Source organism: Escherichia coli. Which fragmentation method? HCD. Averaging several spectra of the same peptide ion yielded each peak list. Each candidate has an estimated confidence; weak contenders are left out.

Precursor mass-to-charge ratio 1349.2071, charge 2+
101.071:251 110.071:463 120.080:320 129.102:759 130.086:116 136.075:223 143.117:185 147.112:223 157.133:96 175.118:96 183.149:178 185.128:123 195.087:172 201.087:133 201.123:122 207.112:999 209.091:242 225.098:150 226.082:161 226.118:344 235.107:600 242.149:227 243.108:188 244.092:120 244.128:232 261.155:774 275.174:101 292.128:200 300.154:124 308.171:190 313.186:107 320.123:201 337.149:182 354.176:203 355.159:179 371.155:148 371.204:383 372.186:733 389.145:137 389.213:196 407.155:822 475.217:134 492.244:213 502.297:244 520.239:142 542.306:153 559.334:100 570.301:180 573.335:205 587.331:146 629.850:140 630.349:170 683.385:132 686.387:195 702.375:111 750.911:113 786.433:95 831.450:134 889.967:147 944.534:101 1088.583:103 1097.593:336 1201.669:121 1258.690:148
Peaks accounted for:
101.07 → immonium Q
110.07 → immonium H
120.08 → immonium F
129.10 → y1-H2O
130.09 → y1-NH3
147.11 → y1
157.13 → int(AL-CO)
185.13 → int(AL)
195.09 → int(HG)
201.09 → int(EA)
207.11 → a2
235.11 → b2
242.15 → int(LQ)
243.11 → int(QN)
244.13 → y2-NH3
261.16 → y2
292.13 → b3
300.15 → int(GIE)
313.19 → int(ALQ)
320.12 → int(FGD)
371.20 → y3-H2O
372.19 → y3-NH3
389.15 → b4-H2O
389.21 → y3
407.16 → b4
492.24 → a5
502.30 → y4
520.24 → b5
573.34 → y5
702.38 → y6
ID: SFGDIPLVHGMPFIS[+57.0215]GIGIEALQNK
Conf.: 0.90
Molecular formula: C123H193N31O35S; Explained intensity: 63%; Taxon: Escherichia coli